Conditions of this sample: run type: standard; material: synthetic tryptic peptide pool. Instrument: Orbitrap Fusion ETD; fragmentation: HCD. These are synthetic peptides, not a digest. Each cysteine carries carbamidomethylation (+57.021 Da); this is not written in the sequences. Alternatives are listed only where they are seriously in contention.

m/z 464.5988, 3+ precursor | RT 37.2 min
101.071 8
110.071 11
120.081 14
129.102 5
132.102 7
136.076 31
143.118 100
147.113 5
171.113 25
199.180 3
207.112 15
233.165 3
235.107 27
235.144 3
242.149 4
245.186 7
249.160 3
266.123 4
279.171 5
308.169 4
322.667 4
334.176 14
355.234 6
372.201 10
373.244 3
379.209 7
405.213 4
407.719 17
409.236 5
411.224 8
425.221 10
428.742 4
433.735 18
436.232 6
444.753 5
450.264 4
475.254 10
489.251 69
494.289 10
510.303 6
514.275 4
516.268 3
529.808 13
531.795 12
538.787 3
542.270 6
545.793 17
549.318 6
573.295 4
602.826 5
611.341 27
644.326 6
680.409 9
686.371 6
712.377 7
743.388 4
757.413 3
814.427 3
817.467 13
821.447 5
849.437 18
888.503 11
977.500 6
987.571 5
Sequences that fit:
  AVYAVAHGLHQLL, probability 99%
Molecular formula: C65H102N18O16 | Theoretical neutral mass: 1390.7721 Da | Share of listed intensity explained: 57% | Bond coverage: 10 of 12 | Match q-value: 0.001 | Termini: one end was not made by the enzyme | Order not fixed by the main ion series: A1-V2, G8-L9
Peak assignments:
| m/z | ion |
|---|---|
| 101.07 | immonium Q |
| 110.07 | immonium H |
| 132.10 | y1 |
| 136.08 | immonium Y |
| 143.12 | a2 |
| 171.11 | b2 |
| 207.11 | internal-YA-CO |
| 235.11 | internal-YA |
| 242.15 | internal-QL |
| 245.19 | y2 |
| 266.12 | internal-HQ |
| 308.17 | internal-VAH |
| 334.18 | b3 |
| 355.23 | y3-H2O |
| 373.24 | y3 |
| 379.21 | internal-LHQ |
| 405.21 | b4 |
| 409.24 | y7²⁺ |
| 436.23 | internal-GLHQ |
| 444.75 | y8²⁺ |
| 494.29 | y9²⁺ |
| 510.30 | y4 |
| 529.81 | y10²⁺ |
| 602.83 | y11-NH3²⁺ |
| 611.34 | y11²⁺ |
| 680.41 | y6 |
| 712.38 | b7 |
| 817.47 | y7 |
| 888.50 | y8 |
| 987.57 | y9 |